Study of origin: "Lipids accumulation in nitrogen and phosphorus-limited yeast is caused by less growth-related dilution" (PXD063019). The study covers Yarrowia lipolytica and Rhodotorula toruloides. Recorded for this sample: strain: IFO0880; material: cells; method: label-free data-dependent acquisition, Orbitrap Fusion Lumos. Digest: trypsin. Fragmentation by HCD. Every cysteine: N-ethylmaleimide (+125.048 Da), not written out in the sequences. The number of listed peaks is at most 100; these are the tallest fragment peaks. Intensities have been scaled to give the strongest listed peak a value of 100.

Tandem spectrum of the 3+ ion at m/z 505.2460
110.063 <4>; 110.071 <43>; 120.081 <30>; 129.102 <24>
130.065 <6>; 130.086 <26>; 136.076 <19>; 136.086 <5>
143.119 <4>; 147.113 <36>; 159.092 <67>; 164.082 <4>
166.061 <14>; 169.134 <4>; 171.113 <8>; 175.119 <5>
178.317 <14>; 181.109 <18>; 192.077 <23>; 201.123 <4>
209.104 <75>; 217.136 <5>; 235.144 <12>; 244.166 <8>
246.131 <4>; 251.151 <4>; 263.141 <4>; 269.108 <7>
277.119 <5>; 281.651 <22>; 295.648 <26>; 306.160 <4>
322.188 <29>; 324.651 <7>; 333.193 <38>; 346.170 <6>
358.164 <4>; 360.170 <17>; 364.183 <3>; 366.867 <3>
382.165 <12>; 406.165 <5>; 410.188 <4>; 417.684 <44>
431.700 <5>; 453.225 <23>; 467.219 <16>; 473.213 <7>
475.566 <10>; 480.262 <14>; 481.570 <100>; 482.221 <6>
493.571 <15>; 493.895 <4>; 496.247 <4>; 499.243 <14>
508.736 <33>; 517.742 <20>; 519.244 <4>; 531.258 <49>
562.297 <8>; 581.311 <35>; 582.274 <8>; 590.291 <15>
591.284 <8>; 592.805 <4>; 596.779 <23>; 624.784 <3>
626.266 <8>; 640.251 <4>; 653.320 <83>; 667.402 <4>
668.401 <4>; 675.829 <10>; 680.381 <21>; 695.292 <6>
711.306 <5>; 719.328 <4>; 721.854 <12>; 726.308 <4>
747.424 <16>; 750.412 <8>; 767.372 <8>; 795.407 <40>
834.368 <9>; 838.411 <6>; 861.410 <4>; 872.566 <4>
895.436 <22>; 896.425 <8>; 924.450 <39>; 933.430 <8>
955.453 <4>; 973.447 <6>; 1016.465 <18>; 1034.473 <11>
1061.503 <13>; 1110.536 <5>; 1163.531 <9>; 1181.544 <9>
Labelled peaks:
imm H 110.071
imm F 120.081
y1-H2O 129.102
y1-NH3 130.086
y1 147.113
imm W 159.092
a2 181.109
internal-VT 201.123
b2 209.104
internal-HL 251.151
internal-MH 269.108
b5^2+ 295.648
b3 322.188
y2 333.193
b6^2+ 360.170
b7^2+ 417.684
b4 453.225
b8^2+ 467.219
y3 480.262
y11^3+ 481.570
precursor-H2O^3+ 499.243
b9-H2O^2+ 508.736
b9^2+ 517.742
y8^2+ 531.258
a5 562.297
y4 581.311
b10-H2O^2+ 582.274
b5 590.291
b10^2+ 591.284
y9^2+ 596.779
y10^2+ 653.320
y5 680.381
b6 719.328
y11^2+ 721.854
y6 795.407
b7 834.368
y7 924.450
b8 933.430
b9-H2O 1016.465
b9 1034.473
y8 1061.503
b10-H2O 1163.531
b10 1181.544
Best match: AHLMHEDVTFWK (0.99)
Formula: C70H100N18O18S
Theoretical neutral mass: 1512.7184 Da
Measured neutral mass: 1512.716 Da